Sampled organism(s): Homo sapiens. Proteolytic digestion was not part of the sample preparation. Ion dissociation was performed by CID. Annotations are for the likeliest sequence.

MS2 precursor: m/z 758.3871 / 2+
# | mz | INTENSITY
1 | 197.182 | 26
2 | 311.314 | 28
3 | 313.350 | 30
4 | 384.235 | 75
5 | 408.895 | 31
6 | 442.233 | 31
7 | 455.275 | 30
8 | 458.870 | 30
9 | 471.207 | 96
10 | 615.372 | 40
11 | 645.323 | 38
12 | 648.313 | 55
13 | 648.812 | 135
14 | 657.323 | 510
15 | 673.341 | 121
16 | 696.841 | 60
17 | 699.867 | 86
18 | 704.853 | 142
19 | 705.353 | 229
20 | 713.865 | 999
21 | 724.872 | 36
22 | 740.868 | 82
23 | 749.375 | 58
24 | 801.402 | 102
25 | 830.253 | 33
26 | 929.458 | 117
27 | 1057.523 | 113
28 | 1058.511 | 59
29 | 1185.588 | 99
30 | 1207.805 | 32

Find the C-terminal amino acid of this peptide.
That is alanine (A).

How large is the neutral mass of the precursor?
1514.760 Da = 2 × (m/z − 1.00728).

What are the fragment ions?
{"384.235": "b3", "442.233": "y4-17", "455.275": "b4", "648.313": "b11-18^2", "648.812": "b11-17^2", "657.323": "b11^2", "673.341": "b6", "704.853": "b12-18^2", "705.353": "b12-17^2", "713.865": "b12^2", "749.375": "precursor-18^2", "801.402": "b7", "929.458": "b8", "1057.523": "b9", "1185.588": "b10"}

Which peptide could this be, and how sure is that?
* NIRASMQQQQQLA (high, 99%)

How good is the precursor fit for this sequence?
Against the calculated m/z of 758.3885, the error is -1.8 ppm.

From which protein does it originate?
Chromatin target of PRMT1 protein (CHTOP, Q9Y3Y2), residues 36 to 48.

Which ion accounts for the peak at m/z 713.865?
m/z 713.865 represents b12^2, namely the first 12 residues (NIRASMQQQQQL), charge 2+.

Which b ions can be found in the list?
b3, b4, b6, b7, b8, b9, b10, b11 and b12.